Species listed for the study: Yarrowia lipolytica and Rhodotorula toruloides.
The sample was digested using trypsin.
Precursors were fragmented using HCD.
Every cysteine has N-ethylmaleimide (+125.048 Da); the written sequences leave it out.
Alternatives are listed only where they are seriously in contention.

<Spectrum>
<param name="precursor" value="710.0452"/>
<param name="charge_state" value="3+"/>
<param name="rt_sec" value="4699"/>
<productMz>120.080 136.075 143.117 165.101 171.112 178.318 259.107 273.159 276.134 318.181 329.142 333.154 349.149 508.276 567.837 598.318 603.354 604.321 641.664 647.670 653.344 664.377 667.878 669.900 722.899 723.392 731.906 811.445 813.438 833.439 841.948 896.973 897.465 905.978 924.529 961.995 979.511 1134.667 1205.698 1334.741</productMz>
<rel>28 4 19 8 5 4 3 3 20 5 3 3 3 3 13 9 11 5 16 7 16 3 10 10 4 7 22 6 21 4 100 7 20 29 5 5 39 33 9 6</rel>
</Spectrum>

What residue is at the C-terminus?
Lysine, symbol K.

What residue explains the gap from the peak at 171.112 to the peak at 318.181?
Observed difference: 147.069. Matching residue: phenylalanine (F). Residue mass: 147.068.

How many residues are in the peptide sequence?
Length: 18 residues.

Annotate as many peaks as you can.
imm F: 120.080
imm Y: 136.075
a(2): 143.117
b(2): 171.112
int FQ: 276.134
b(3): 318.181
int FQG: 333.154
int QGY: 349.149
y(4): 508.276
y(9)++: 567.837
y(10)++: 603.354
y(15)+++: 604.321
y(16)+++: 653.344
y(5): 664.377
y(11)++: 667.878
y(12)-H2O++: 722.899
y(12)-NH3++: 723.392
y(12)++: 731.906
y(6): 811.445
y(13)++: 813.438
y(14)-NH3++: 833.439
y(14)++: 841.948
y(15)-H2O++: 896.973
y(15)-NH3++: 897.465
y(15)++: 905.978
y(7): 924.529
y(16)++: 979.511
y(9): 1134.667
y(10): 1205.698
y(11): 1334.741

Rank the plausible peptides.
GIFQGYQEAPLLFRPTYK 0.99